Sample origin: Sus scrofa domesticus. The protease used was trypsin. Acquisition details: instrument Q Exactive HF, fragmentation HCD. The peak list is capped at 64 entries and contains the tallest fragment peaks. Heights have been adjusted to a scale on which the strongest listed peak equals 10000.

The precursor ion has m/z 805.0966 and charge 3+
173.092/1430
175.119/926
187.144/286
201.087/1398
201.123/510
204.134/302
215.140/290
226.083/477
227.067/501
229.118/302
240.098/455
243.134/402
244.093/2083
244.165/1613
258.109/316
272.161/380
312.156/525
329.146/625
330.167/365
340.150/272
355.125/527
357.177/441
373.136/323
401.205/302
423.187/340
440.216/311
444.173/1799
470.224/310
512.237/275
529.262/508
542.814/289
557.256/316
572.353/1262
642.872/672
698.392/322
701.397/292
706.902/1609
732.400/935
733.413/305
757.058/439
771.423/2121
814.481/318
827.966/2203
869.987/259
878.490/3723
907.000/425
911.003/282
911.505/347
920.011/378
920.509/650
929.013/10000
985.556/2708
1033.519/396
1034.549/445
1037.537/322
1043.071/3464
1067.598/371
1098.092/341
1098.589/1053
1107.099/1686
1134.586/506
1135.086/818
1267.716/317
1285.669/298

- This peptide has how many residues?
  Number of residues: 21.

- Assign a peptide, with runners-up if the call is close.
  AEQDITTLEQSINRLEGQVLR
Assignment confidence: very strong, 99%
Not ruled out: none close

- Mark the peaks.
  - 929.01: y16^2
- 878.49: y15^2
- 1043.07: y18^2
- 985.56: y17^2
- 827.97: y14^2
- 771.42: y13^2
- 244.09: internal QD
- 444.17: b4
- 1107.10: y19^2
- 706.90: y12^2
- 173.09: a2
- 201.09: b2
- 572.35: y5
- 1098.59: y19-NH3^2
- 175.12: y1
- 642.87: y11^2
- 920.51: y16-NH3^2
- 329.15: b3
- 355.13: internal EQD-H2O
- 312.16: internal DIT-H2O
- 201.12: internal SI
- 529.26: a5
- 240.10: internal EQ-H2O
- 1034.55: y18-NH3^2
- 357.18: internal QDI
- 243.13: internal LE
- 920.01: y16-H2O^2
- 1067.60: y9-NH3
- 330.17: internal DIT
- 1098.09: y19-H2O^2
- 373.14: internal EQD
- 698.39: y12-NH3^2
- 814.48: y7
- 1267.72: y11-NH3
- 258.11: internal EQ
- 557.26: b5
- 229.12: internal DI
- 701.40: y6
- 215.14: internal IT
- 542.81: y9^2
- 187.14: internal IT-CO

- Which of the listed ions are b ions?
  b2, b3, b4 and b5.